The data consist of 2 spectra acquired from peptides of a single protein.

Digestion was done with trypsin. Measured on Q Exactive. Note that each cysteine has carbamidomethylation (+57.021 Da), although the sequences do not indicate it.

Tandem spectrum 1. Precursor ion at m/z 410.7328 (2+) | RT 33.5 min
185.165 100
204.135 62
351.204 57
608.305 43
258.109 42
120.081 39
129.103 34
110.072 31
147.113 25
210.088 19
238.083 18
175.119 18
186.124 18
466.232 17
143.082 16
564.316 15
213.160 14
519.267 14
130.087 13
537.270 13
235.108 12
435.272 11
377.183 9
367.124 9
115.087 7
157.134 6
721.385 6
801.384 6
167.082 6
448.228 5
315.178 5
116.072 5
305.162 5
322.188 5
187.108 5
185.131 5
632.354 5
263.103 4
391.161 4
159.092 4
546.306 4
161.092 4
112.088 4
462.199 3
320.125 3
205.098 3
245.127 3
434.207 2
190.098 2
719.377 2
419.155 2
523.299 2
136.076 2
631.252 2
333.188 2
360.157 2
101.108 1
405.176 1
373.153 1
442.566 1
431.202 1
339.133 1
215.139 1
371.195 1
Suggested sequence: VIAADFGK
Certainty: 99%
Peak annotations: 147.113 y1 | 204.135 y2 | 351.204 y3 | 466.232 y4 | 537.270 y5 | 608.305 y6 | 721.385 y7 | 213.160 b2 | 129.103 y1-H2O | 130.087 y1-NH3 | 186.124 y2-H2O | 187.108 y2-NH3 | 185.165 a2 | 115.087 int AA-CO | 143.082 int AA | 157.134 int IA-CO | 185.131 int IA | 205.098 int FG | 235.108 int DF-CO | 258.109 int AAD | 263.103 int DF | 320.125 int DFG | 371.195 int IAAD | 391.161 int ADFG | 405.176 int AADF | 101.108 imm. K | 120.081 imm. F

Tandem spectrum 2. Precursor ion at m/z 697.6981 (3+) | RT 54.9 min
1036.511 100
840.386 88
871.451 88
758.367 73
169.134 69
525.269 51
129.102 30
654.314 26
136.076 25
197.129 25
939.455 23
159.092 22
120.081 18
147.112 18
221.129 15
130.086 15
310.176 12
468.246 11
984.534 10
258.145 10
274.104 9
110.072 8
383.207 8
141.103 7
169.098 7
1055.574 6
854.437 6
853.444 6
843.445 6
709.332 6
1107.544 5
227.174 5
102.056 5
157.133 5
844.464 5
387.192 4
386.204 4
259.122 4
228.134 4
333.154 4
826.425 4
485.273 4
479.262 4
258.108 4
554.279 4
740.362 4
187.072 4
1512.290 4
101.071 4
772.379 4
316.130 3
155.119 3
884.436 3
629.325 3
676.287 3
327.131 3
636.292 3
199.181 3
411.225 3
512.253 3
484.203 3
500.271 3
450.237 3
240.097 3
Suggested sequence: KEQVSGELLAPVWEGGTYK
Certainty: 99%
Peak annotations: 147.112 y1 | 310.176 y2 | 411.225 y3 | 468.246 y4 | 525.269 y5 | 654.314 y6 | 840.386 y7 | 939.455 y8 | 1036.511 y9 | 1107.544 y10 | 554.279 y10++ | 853.444 y16++ | 258.145 b2 | 386.204 b3 | 485.273 b4 | 629.325 b6 | 758.367 b7 | 871.451 b8 | 984.534 b9 | 1055.574 b10 | 129.102 y1-H2O | 130.086 y1-NH3 | 450.237 y4-H2O | 636.292 y6-H2O | 740.362 b7-H2O | 141.103 int AP-CO | 169.098 int AP | 169.134 int PV-CO | 187.072 int GE | 197.129 int PV | 199.181 int LL-CO | 227.174 int LL | 228.134 int QV | 240.097 int EQ-H2O | 258.108 int EQ | 274.104 int SGE | 316.130 int WE | 383.207 int PVW | 512.253 int PVWE | 101.071 imm. Q | 102.056 imm. E | 136.076 imm. Y | 159.092 imm. W

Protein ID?
Exodeoxyribonuclease (exoA, A0A0B7GZ74, Treponema phagedenis).

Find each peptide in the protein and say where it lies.
KEQVSGELLAPVWEGGTYK (41-59), VIAADFGK (98-105).

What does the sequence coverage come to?
27/258 residues (10%).